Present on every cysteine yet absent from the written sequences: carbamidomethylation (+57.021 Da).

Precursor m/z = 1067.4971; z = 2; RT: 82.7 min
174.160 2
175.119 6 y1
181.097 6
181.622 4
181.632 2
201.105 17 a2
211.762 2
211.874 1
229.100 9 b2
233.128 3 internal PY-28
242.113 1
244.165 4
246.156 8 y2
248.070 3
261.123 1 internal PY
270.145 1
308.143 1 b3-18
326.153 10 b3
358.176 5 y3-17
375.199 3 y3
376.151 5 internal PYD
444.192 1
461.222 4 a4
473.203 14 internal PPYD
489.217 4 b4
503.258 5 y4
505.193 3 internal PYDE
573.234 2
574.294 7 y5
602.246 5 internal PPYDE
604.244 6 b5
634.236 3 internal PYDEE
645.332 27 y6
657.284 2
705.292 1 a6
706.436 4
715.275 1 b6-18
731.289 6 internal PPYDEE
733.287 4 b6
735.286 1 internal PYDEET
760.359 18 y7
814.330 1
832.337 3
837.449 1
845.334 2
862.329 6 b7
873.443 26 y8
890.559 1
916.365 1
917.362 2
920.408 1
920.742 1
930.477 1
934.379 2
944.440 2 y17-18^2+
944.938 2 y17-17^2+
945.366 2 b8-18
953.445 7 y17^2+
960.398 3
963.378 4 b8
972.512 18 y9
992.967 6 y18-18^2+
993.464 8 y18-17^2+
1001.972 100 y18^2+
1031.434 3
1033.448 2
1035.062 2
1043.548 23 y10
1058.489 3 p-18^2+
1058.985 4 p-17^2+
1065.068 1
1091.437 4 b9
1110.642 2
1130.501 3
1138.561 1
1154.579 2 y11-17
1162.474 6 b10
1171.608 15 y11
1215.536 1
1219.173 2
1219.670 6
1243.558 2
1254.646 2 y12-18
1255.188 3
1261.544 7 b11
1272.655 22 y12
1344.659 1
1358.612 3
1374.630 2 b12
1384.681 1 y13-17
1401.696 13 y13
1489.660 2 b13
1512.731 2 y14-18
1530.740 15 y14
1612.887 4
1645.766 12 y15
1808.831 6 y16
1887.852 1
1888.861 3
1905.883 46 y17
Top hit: MPPYDEETQAVIDAAQEAR
ID confidence: secure
Other candidates: n/a
Modifications: none; Calculated monoisotopic mass: 2132.9684 Da; Matched intensity: 85%; Bonds covered: 18 of 18; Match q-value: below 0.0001; Residues the ladder does not order: none

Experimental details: The sample was prepared from Cricetulus griseus. Sample details: strain: CHO-K1GS (non-antibody producing); material: cell pellet; medium: CD FortiCHO with 4 mM L-glutamine; treatment: cycloheximide before harvest; dose: 100 µg/ml for 5 min; time: 96 h (exponential phase). Digestion enzyme: trypsin. Fragmentation by HCD; spectra measured on Orbitrap Eclipse.